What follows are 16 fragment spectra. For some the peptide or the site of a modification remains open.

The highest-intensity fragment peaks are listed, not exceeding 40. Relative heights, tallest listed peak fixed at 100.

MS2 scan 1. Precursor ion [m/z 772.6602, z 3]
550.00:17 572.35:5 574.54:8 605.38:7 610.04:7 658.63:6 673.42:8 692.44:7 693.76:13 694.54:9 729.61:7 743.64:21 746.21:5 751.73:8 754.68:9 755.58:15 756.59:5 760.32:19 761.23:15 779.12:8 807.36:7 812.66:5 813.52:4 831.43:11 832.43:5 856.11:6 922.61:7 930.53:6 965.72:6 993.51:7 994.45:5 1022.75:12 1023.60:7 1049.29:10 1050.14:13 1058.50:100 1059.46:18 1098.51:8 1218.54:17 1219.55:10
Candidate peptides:
- TVAN[Deamidated]SWHPENWGEDSPWM[Oxidation]R | 70%
- TVANSWHPEN[Deamidated]WGEDSPWM[Oxidation]R | 10%
Interpreted peaks (first sequence):
605.38,y4
692.44,y5
807.36,y6
993.51,y8
760.32,y12²⁺
965.72,y15²⁺
1022.75,y16²⁺
1058.50,y17²⁺
755.58,b13²⁺
994.45,y8 isotope

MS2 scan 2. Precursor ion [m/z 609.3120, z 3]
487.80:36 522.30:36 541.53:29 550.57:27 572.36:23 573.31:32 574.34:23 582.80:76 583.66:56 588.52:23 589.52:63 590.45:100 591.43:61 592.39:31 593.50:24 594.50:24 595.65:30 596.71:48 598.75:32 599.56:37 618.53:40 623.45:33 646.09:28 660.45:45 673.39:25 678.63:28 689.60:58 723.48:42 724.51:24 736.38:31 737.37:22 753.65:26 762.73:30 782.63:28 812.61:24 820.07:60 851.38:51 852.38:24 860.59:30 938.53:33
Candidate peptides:
- LSQLFASLLNM[Oxidation]QGEEK selected as M+2 | 80%
Interpreted peaks:
590.45,y5
851.38,y7
582.80,y10²⁺
618.53,y11²⁺
812.61,y14²⁺
589.52,b5
660.45,b6
860.59,b8
572.36,y5-H2O or b5-NH3
852.38,y7 isotope

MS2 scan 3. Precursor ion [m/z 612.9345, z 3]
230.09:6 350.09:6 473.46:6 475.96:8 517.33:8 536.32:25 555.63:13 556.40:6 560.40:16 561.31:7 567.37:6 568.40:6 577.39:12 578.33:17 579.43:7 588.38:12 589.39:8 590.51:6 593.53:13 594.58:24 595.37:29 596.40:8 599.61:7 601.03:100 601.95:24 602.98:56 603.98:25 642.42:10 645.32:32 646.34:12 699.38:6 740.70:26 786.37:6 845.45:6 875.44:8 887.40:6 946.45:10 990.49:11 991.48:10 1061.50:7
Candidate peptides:
- FGTSN[Deamidated]GSNPSTSYGFANK | 65%
- FGTSNGSN[Deamidated]PSTSYGFANK | 15%
Interpreted peaks (first sequence):
536.32,y5
699.38,y6
350.09,y6²⁺
786.37,y7
887.40,y8
593.53,y11²⁺
475.96,b10²⁺
517.33,b11-H2O²⁺
642.42,b13-H2O²⁺

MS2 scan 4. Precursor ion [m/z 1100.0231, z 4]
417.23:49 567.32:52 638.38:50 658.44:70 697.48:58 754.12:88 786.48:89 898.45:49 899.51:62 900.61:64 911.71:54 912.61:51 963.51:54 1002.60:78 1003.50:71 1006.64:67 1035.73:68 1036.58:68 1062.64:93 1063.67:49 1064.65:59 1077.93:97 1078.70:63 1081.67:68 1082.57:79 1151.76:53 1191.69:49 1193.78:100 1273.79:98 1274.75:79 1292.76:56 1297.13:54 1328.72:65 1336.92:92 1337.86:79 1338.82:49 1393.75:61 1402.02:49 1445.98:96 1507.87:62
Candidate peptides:
- APVWLAAQNSLNQLSEQC[Carbamidomethyl]GEEFTSSQEVTEYLQQLLER selected as M+1 | 60%
- APVWLAAQNSLNQLSEQC[Carbamidomethyl]GEEFTSSQ[Deamidated]EVTEYLQQLLER | 10%
- APVWLAAQNSLNQLSEQ[Deamidated]C[Carbamidomethyl]GEEFTSSQEVTEYLQQLLER | 10%
Interpreted peaks (first sequence):
417.23,y3
658.44,y5
786.48,y6
899.51,y7
1062.64,y8
1191.69,y9
1292.76,y10
1193.78,y20²⁺
1273.79,y21²⁺
1402.02,y23²⁺
1445.98,y24²⁺
567.32,b5
638.38,b6
1151.76,b11
1393.75,b13
1063.67,y8 isotope

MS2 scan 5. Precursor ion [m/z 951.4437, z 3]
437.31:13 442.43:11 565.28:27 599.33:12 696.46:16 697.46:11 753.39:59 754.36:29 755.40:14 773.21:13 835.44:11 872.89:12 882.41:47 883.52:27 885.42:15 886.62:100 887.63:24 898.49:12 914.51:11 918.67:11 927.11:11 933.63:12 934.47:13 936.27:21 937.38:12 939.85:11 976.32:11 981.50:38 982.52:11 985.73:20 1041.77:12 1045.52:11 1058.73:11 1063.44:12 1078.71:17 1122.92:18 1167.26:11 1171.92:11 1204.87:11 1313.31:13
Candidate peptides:
- EGVITVEDGTGLQDELDVVEGMQFDR selected as M+1 | 65%
- EGVITVEEGSGLENELDVVEGMQFDR selected as M+1 | 25%
Interpreted peaks (first sequence):
437.31,y3
565.28,y4
696.46,y5
753.39,y6
882.41,y7
981.50,y8
599.33,b6
886.62,b17²⁺
936.27,b18²⁺
985.73,b19²⁺
1078.71,b21²⁺
927.11,b18-H2O²⁺
754.36,y6 isotope
883.52,y7 isotope
982.52,y8 isotope

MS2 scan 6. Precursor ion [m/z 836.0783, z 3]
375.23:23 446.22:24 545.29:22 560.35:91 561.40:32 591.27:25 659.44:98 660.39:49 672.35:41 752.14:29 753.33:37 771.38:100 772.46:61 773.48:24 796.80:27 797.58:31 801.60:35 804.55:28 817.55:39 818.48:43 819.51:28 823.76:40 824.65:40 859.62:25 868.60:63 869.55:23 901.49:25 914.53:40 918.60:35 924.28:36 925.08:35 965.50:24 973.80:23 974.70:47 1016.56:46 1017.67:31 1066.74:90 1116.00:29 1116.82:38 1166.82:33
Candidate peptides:
- VDVGSTLVE[Methyl]SAGETMDEIVNAVTR | 90%
Matched intensity: 67%; Cleavages seen: 14 of 23; Order not fixed by the main ion series: V1-T6, A11-M15
Interpreted peaks:
375.23,y3
446.22,y4
560.35,y5
659.44,y6
772.46,y7
901.49,y8
1016.56,y9
753.33,y14²⁺
796.80,y15²⁺
868.60,y16²⁺
974.70,y18²⁺
672.35,b7
771.38,b8
914.53,b9
924.28,b18²⁺
1066.74,b21²⁺
1116.00,b22²⁺
1166.82,b23²⁺
859.62,y16-H2O²⁺ or b17-NH3²⁺
561.40,y5 isotope
660.39,y6 isotope
773.48,y7 isotope
1017.67,y9 isotope

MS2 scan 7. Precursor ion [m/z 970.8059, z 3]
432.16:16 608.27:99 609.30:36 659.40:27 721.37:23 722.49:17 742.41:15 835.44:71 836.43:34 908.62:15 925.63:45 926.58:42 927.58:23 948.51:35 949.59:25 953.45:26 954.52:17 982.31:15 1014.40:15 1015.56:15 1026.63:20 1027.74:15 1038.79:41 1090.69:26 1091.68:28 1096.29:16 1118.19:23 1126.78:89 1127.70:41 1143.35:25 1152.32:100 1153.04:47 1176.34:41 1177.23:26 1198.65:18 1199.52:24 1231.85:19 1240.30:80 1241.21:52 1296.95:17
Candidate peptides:
- [Acetyl]-EFIQVAEEAEQDFRDLLNIPSNYK | 60%
Interpreted peaks:
608.27,y5
721.37,y6
835.44,y7
948.51,y8
1026.63,y17²⁺
1126.78,y19²⁺
1176.34,y20²⁺
1240.30,y21²⁺
1296.95,y22²⁺
432.16,b3
659.40,b5
925.63,b15²⁺
982.31,b16²⁺
1038.79,b17²⁺
1152.32,b19²⁺
953.45,y16-NH3²⁺ or y16-H2O²⁺
609.30,y5 isotope
836.43,y7 isotope
949.59,y8 isotope

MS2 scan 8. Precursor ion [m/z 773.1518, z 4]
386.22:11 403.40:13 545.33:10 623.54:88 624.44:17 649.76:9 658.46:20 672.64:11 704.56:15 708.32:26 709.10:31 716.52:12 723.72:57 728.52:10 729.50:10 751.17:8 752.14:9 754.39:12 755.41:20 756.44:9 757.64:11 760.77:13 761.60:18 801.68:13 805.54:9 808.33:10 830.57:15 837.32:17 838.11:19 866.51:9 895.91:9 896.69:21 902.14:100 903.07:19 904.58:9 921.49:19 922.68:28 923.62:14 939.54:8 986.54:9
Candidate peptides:
- ASVGAPPDILGPLGQN[Deamidated]WGLPPMDPHIIVAR | 35%
- ASVGAPPDILGPLGQ[Deamidated]NWGLPPMDPHIIVAR | 30%
- ASVGAPPDILGPLGQNWGLPPMDPHIIVAR selected as M+1 | 15%
Interpreted peaks (first sequence):
708.32,y6
805.54,y7
403.40,y7²⁺
672.64,y18³⁺
723.72,y20³⁺
761.60,y21³⁺
902.14,y25³⁺
386.22,b5
808.33,b9
921.49,b10
838.11,b17²⁺
866.51,b18²⁺
623.54,y11²⁺ or b14²⁺

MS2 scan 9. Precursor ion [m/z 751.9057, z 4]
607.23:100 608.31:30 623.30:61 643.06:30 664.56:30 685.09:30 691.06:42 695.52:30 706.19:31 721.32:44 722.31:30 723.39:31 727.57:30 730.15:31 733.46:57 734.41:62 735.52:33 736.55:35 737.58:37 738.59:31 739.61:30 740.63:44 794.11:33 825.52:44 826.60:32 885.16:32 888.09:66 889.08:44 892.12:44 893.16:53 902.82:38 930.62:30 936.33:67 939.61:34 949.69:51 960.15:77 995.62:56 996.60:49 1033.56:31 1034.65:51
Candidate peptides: unknown

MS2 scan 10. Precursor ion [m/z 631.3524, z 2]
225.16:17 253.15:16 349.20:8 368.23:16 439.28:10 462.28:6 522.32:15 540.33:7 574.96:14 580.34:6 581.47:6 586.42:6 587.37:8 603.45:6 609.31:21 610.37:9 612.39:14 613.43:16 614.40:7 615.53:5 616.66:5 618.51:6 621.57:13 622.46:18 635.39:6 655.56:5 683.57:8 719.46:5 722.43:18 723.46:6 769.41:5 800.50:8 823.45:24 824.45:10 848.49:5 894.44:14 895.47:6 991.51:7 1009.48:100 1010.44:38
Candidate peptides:
- [Delta:H(2)C(2)]-ILDATIFLSDK | 60%
Interpreted peaks:
349.20,y3
462.28,y4
609.31,y5
722.43,y6
823.45,y7
894.44,y8
1009.48,y9
253.15,b2
368.23,b3
439.28,b4
540.33,b5
800.50,b7
991.51,y9-H2O
522.32,b5-H2O
635.39,b6-H2O
225.16,a2
622.46,precursor-H2O²⁺
610.37,y5 isotope
723.46,y6 isotope
824.45,y7 isotope
1010.44,y9 isotope

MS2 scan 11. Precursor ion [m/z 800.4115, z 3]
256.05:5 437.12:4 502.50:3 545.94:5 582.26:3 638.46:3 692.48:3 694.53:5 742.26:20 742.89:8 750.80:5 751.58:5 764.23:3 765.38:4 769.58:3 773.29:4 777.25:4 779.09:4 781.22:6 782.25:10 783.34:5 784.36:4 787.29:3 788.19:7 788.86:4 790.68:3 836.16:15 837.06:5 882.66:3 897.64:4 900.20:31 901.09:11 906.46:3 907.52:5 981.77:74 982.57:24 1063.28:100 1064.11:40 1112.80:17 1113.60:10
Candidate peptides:
- SSVYYQ[Deamidated]AVILALSPFHNAVYR | 55%
- SSVYYQAVILALSPFHN[Deamidated]AVYR | 20%
- SSVYYQAVILALSPFHNAVYR selected as M+1 | 15%
Interpreted peaks (first sequence):
906.46,y7
502.50,y8²⁺
545.94,y9²⁺
694.53,y12²⁺
836.16,y15²⁺
900.20,y16²⁺
1063.28,y18²⁺
256.05,b3-H2O
582.26,b5-H2O
782.25,b7-H2O
742.89,y19³⁺ or y13-NH3²⁺
981.77,b18²⁺ or y17²⁺
1112.80,y19²⁺ or b20²⁺

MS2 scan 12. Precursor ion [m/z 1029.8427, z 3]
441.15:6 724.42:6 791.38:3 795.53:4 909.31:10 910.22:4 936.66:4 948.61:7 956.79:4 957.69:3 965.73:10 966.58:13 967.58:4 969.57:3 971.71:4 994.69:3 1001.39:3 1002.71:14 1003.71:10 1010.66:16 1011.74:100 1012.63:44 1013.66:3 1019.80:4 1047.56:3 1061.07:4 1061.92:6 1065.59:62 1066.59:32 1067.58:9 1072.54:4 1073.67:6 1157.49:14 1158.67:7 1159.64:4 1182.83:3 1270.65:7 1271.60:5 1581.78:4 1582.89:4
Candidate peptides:
- GHQVVASSSLVPNNDPTLLFTNAGMNQFK selected as M+1 | 70%
- GHQVVASSSLVPN[Deamidated]NDPTLLFTNAGMNQFK | 10%
- GHQVVASSSLVPNN[Deamidated]DPTLLFTNAGMNQFK | 10%
Interpreted peaks (first sequence):
724.42,y6
795.53,y7
1010.66,y9
1157.49,y10
1270.65,y11
1581.78,y14
791.38,y14²⁺
1011.74,y18²⁺
1061.07,y19²⁺
966.58,b10
1065.59,b11
965.73,b19²⁺
1002.71,y18-H2O²⁺
948.61,b10-H2O
1047.56,b11-H2O
909.31,y8 or b18²⁺
967.58,b10 isotope
1066.59,b11 isotope
1158.67,y10 isotope
1271.60,y11 isotope
1582.89,y14 isotope

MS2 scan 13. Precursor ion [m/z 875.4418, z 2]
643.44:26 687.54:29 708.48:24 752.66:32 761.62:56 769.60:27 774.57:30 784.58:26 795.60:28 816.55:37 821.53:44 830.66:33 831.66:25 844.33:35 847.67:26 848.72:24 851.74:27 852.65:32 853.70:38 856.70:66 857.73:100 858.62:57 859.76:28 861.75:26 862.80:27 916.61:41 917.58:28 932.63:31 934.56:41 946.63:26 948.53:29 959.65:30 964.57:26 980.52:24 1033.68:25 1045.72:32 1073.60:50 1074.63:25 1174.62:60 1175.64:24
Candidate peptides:
- DIFSLTNE[Methyl]EVQELAK | 35%
Interpreted peaks:
687.54,y6
816.55,y7
959.65,y8
1073.60,y9
1174.62,y10
761.62,y13²⁺
934.56,b8
1074.63,y9 isotope
1175.64,y10 isotope

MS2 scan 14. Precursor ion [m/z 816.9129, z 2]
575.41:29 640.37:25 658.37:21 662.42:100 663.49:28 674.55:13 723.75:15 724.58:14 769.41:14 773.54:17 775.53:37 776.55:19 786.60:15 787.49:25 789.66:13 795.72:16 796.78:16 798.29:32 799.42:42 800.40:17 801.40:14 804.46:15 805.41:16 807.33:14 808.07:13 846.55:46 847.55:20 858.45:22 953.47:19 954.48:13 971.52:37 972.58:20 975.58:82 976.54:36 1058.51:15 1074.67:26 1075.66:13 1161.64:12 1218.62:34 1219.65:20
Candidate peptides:
- ADVQ[Deamidated]GSVEAISDSLLK | 95%
Matched intensity: 73%; Cleavages seen: 9 of 15; Order not fixed by the main ion series: A1-V3, D12-K16
Interpreted peaks:
575.41,y5
662.42,y6
775.53,y7
846.55,y8
975.58,y9
1074.67,y10
1161.64,y11
1218.62,y12
674.55,y13²⁺
658.37,b7
787.49,b8
858.45,b9
971.52,b10
1058.51,b11
640.37,b7-H2O
769.41,b8-H2O
953.47,b10-H2O
808.07,precursor-H2O²⁺
663.49,y6 isotope
776.55,y7 isotope
847.55,y8 isotope
972.58,b10 isotope
976.54,y9 isotope
1075.66,y10 isotope
1219.65,y12 isotope

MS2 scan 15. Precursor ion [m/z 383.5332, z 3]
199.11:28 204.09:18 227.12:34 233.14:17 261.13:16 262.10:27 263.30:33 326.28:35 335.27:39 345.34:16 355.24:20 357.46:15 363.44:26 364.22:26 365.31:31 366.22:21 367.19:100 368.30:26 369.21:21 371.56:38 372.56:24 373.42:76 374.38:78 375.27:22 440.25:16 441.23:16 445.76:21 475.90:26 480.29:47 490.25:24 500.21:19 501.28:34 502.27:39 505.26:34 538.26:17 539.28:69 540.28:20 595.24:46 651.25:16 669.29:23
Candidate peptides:
- [Delta:H(2)C(2)]-DGNKLDLYGK | 65%
Interpreted peaks:
204.09,y2
367.19,y3
480.29,y4
595.24,y5
475.90,y8²⁺
199.11,b2
441.23,b4
669.29,b6
335.27,b6²⁺
368.30,y3 isotope

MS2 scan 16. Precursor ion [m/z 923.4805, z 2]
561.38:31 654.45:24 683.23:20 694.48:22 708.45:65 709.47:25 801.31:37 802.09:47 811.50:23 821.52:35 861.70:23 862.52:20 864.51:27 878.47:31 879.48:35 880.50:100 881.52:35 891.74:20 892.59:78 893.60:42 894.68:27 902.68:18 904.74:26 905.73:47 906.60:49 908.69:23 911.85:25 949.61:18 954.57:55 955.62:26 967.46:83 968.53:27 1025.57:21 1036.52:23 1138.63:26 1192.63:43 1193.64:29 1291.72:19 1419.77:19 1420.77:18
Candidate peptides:
- [Acetyl]-EAAIQVSNVAIFNAATGK | 35%
Interpreted peaks:
561.38,y6
708.45,y7
821.52,y8
892.59,y9
1192.63,y12
1291.72,y13
1419.77,y14
654.45,b6
954.57,b9
1025.57,b10
1138.63,b11
709.47,y7 isotope
893.60,y9 isotope
955.62,b9 isotope
1193.64,y12 isotope
1420.77,y14 isotope

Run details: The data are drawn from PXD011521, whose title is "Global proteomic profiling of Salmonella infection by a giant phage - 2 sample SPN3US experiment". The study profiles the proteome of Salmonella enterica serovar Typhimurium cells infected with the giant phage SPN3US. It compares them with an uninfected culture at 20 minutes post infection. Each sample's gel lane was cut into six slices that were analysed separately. Peptides were generated by digestion with trypsin. Acquisition was done on LTQ Orbitrap Velos. Fragment m/z values are accurate only to about 0.5.